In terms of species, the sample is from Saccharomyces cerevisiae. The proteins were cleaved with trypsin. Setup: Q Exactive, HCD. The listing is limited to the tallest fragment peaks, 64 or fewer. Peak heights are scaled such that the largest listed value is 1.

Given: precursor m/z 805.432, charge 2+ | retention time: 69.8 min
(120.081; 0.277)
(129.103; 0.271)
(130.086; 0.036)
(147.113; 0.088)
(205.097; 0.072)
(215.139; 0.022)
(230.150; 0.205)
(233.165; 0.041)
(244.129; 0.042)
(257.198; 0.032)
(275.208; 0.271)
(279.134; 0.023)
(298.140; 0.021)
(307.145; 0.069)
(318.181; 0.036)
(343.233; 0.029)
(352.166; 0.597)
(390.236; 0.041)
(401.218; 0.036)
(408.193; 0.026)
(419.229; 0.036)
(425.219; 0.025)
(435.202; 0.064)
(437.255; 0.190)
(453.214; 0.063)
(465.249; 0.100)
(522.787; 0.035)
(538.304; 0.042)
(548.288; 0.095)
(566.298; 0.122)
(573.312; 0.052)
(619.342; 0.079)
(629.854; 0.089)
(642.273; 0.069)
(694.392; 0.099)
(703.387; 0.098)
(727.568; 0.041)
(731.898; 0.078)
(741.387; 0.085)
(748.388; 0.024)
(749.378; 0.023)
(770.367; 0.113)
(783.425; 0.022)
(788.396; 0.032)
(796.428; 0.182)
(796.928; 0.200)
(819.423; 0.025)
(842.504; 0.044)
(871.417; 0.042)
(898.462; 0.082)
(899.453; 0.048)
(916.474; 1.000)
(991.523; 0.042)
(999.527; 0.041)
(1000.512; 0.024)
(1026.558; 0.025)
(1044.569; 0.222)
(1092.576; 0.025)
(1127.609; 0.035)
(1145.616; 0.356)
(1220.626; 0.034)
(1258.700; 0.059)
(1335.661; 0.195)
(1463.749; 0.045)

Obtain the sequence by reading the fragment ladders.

The neutral mass is 1608.849 Da for the 2+ precursor at m/z 805.432.

y ladder (C-terminus first), start = water + proton (19.018):
y1 147.113: +128.095 = K
y2 275.208: +128.095 = K
y3 390.236: +115.028 = D
y5 619.342: +229.106 = perhaps Q + T (order unknown)
y6 748.388: +129.046 = E
y7 819.423: +71.035 = A
y8 916.474: +97.051 = P
y9 1044.569: +128.095 = K
y10 1145.616: +101.047 = T
y11 1258.700: +113.084 = L/I
Last y ion to whole peptide (MH+): 351.16 = an open gap

b series, reading in from the N-terminus, initial value a proton (1.007):
b2 205.097: +204.090 = perhaps F + G (order unknown)
b3 352.166: +147.069 = F
b4 465.249: +113.083 = L/I
b5 566.298: +101.049 = T
b6 694.392: +128.094 = K
b ion 991.523: +297.131 = an open gap
b ion 1092.576: +101.053 = T
b ion 1220.626: +128.050 = Q
b ion 1335.661: +115.035 = D
b ion 1463.749: +128.088 = K
Difference between MH+ less water and the last b ion: 128.10 = K

The steps fix (204.090 Da)FLTKPAETQDKK, where a mass stands for residues that they leave open. Mass does not tell L from I, so L stands for either.

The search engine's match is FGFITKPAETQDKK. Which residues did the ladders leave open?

The gap of 204.090 is FG, calculated 204.090.
The whole peptide comes to 1608.851 Da, against 1608.849 measured.

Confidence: 0.99
Fragment annotation:
* 147.113 = y1
* 275.208 = y2
* 390.236 = y3
* 619.342 = y5
* 748.388 = y6
* 819.423 = y7
* 916.474 = y8
* 1044.569 = y9
* 522.787 = y9(2+)
* 1145.616 = y10
* 573.312 = y10(2+)
* 1258.700 = y11
* 629.854 = y11(2+)
* 703.387 = y12(2+)
* 731.898 = y13(2+)
* 205.097 = b2
* 352.166 = b3
* 465.249 = b4
* 566.298 = b5
* 694.392 = b6
* 991.523 = b9
* 1092.576 = b10
* 1220.626 = b11
* 1335.661 = b12
* 1463.749 = b13
* 129.103 = y1-H2O
* 130.086 = y1-NH3
* 257.198 = y2-H2O
* 898.462 = y8-H2O
* 899.453 = y8-NH3
* 1026.558 = y9-H2O
* 1127.609 = y10-H2O
* 548.288 = b5-H2O
* 437.255 = a4
* 538.304 = a5
* 796.428 = parent-H2O(2+)
* 215.139 = int(IT)
* 230.150 = int(TK)
* 244.129 = int(DK)
* 298.140 = int(PAE)
* 318.181 = int(GFI)
* 343.233 = int(ITK)
* 419.229 = int(GFIT)
* 642.273 = int(PAETQD)
* 120.081 = imm F
* 796.928 = parent-H2O(2+) iso1